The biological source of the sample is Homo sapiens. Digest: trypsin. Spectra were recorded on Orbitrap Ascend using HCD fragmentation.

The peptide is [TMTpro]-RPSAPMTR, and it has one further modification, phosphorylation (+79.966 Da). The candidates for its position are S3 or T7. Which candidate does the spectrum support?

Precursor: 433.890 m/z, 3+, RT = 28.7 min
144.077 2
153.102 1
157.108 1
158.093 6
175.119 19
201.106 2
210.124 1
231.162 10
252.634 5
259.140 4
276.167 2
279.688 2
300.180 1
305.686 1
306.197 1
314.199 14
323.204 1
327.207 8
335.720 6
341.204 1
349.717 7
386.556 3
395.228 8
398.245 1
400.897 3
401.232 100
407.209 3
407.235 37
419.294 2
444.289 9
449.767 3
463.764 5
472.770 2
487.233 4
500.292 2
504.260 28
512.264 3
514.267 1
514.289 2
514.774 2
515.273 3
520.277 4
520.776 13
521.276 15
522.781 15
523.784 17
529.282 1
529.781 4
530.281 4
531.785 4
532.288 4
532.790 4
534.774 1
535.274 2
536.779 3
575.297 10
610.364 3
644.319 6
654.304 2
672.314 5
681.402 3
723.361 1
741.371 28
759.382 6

The evidence from y4++ at 252.634, y4 at 504.260 and y5 at 575.297 fits S3 and not T7. The modification is placed on S3, which gives [TMTpro]-RPS[Phospho]APMTR.

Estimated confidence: 99%
Assignments: y1-H2O = 157.108; y1-NH3 = 158.093; y1 = 175.119; b1++ = 231.162; y4++ = 252.634; y2-NH3 = 259.140; y2 = 276.167; b2++ = 279.688; b3-H3PO4++ = 314.199; b4-H3PO4++ = 349.717; b5-H3PO4++ = 398.245; precursor-H3PO4+++ = 401.232; y3 = 407.209; b6-H3PO4++ = 463.764; y4-NH3 = 487.233; y4 = 504.260; b7-H3PO4++ = 514.289; y5 = 575.297; y6-H3PO4 = 644.319; y7-H3PO4 = 741.371